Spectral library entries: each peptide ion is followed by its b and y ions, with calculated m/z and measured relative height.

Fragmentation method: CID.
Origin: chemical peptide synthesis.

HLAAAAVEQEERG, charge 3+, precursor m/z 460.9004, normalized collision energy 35
232.140;0.131 (y2)
268.153;0.082 (b6(2+))
309.646;0.295 (y5(2+))
317.687;0.934 (b7(2+))
361.183;0.459 (y3)
374.167;0.344 (y6(2+))
382.208;0.754 (b8(2+))
393.224;0.033 (b4)
423.701;0.230 (y7(2+))
446.238;0.148 (b9(2+))
464.262;0.033 (b5)
490.226;0.541 (y4)
510.759;0.443 (b10(2+))
535.299;1.000 (b6)
575.280;0.098 (b11(2+))
618.284;0.705 (y5)
634.367;0.886 (b7)
653.331;0.098 (b12(2+))
747.327;0.377 (y6)
763.410;0.197 (b8)
846.395;0.016 (y7)

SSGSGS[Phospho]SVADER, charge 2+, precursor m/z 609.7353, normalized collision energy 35
175.119;0.060 (y1)
232.093;0.010 (b3)
304.162;1.000 (y2)
319.125;0.120 (b4)
338.667;0.020 (y6(2+))
376.146;0.090 (b5)
419.188;0.490 (y3)
422.166;0.030 (y7(2+))
490.226;0.850 (y4)
494.193;0.230 (y9(2+))
522.703;0.640 (y10(2+))
543.145;0.510 (b6)
566.219;0.220 (y11(2+))
589.294;0.330 (y5)
630.177;0.050 (b7)
676.326;0.040 (y6)
729.245;0.080 (b8)
800.282;0.100 (b9)
843.324;0.180 (y7)
900.346;0.420 (y8)
915.309;0.370 (b10)
987.378;0.090 (y9)
1044.399;0.160 (y10)

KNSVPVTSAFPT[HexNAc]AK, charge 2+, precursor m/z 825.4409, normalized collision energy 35
243.145;0.030 (b2)
330.177;0.020 (b3)
429.246;0.320 (b4)
526.298;0.010 (b5)
564.806;0.010 (b11(2+))
619.330;0.210 (y4)
625.367;0.070 (b6)
660.856;0.010 (y11(2+))
716.870;0.030 (b12(2+))
726.414;0.080 (b7)
761.393;0.060 (y13(2+))
766.398;0.080 (y5)
813.446;0.030 (b8)
837.435;0.020 (y6)
884.484;0.110 (b9)
924.467;0.060 (y7)
1025.515;0.080 (y8)
1031.552;0.440 (b10)
1124.583;0.010 (y9)
1128.605;0.020 (b11)
1221.636;1.000 (y10)
1320.705;0.070 (y11)
1407.737;0.050 (y12)
1432.732;0.030 (b12)
1503.769;0.020 (b13)
1521.780;0.110 (y13)

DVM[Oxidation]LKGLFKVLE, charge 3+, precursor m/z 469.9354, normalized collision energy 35
148.060;0.030 (y1)
215.103;0.100 (b2)
261.145;0.030 (y2)
302.162;0.030 (b5(2+))
318.192;0.070 (y5(2+))
362.138;0.060 (b3)
374.734;0.020 (y6(2+))
387.215;0.080 (b7(2+))
403.245;0.030 (y7(2+))
460.749;0.020 (b8(2+))
475.222;0.020 (b4)
488.308;0.060 (y4)
523.834;0.130 (y9(2+))
524.797;0.120 (b9(2+))
574.331;0.030 (b10(2+))
597.352;1.000 (y10(2+))
603.317;0.020 (b5)
630.873;0.100 (b11(2+))
635.376;0.250 (y5)
660.339;0.050 (b6)
773.423;0.040 (b7)
805.482;0.040 (y7)

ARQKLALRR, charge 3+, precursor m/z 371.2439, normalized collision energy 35
114.576;0.040 (b2(2+))
166.114;0.030 (y2(2+))
175.119;0.910 (y1)
222.656;0.070 (y3(2+))
228.146;0.200 (b2)
242.653;0.050 (b4(2+))
258.174;0.210 (y4(2+))
299.195;0.590 (b5(2+))
314.716;0.280 (y5(2+))
331.220;0.150 (y2)
334.714;0.210 (b6(2+))
356.204;0.360 (b3)
378.764;0.100 (y6(2+))
391.256;0.050 (b7(2+))
442.793;0.640 (y7(2+))
444.304;0.180 (y3)
469.306;1.000 (b8(2+))
484.299;0.410 (b4)
515.341;0.240 (y4)
597.383;0.040 (b5)
628.425;0.040 (y5)
668.420;0.040 (b6)
781.504;0.050 (b7)

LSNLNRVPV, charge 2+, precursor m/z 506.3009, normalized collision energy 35
201.123;0.020 (b2)
215.139;0.580 (y2)
314.207;0.030 (y3)
315.166;0.040 (b3)
349.221;0.010 (y6(2+))
399.235;0.040 (b7(2+))
428.250;0.110 (b4)
447.761;0.340 (b8(2+))
449.759;0.390 (y8(2+))
470.309;0.160 (y4)
542.293;0.020 (b5)
584.352;0.120 (y5)
697.436;0.040 (y6)
698.394;0.060 (b6)
797.463;1.000 (b7)
811.478;0.060 (y7)
894.516;0.020 (b8)
898.510;0.060 (y8)

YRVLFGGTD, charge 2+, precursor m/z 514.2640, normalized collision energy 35
235.092;0.109 (y2)
292.114;0.043 (y3)
320.172;0.130 (b2)
349.135;0.087 (y4)
397.221;0.587 (b7(2+))
419.240;0.109 (b3)
447.745;1.000 (b8(2+))
496.204;0.935 (y5)
532.324;0.522 (b4)
609.288;0.065 (y6)
679.393;0.587 (b5)
708.356;0.152 (y7)
736.414;0.152 (b6)
793.436;0.239 (b7)
894.483;0.326 (b8)

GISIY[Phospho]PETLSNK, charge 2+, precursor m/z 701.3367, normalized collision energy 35
258.145;0.020 (b3)
261.156;0.020 (y2)
348.188;0.030 (y3)
371.229;0.020 (b4)
461.272;0.020 (y4)
516.226;0.030 (y8(2+))
562.320;0.020 (y5)
572.768;0.250 (y9(2+))
614.259;0.220 (b5)
616.284;1.000 (y10(2+))
672.826;0.120 (y11(2+))
788.415;0.440 (y7)
941.402;0.010 (b8)
1031.444;0.290 (y8)
1054.486;0.030 (b9)
1141.518;0.020 (b10)
1144.529;0.040 (y9)
1231.561;0.040 (y10)
1255.561;0.020 (b11)

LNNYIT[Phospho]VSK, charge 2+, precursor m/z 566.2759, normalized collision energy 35
228.134;0.600 (b2)
234.145;0.210 (y2)
257.617;0.010 (y4(2+))
314.159;0.020 (y5(2+))
333.213;0.210 (y3)
342.177;0.110 (b3)
395.691;0.010 (y6(2+))
452.712;0.300 (y7(2+))
505.241;0.420 (b4)
509.734;0.090 (y8(2+))
514.227;0.770 (y4)
618.325;0.320 (b5)
627.311;0.870 (y5)
790.375;0.480 (y6)
898.407;0.090 (b7)
904.418;1.000 (y7)
985.439;0.100 (b8)
1018.461;0.100 (y8)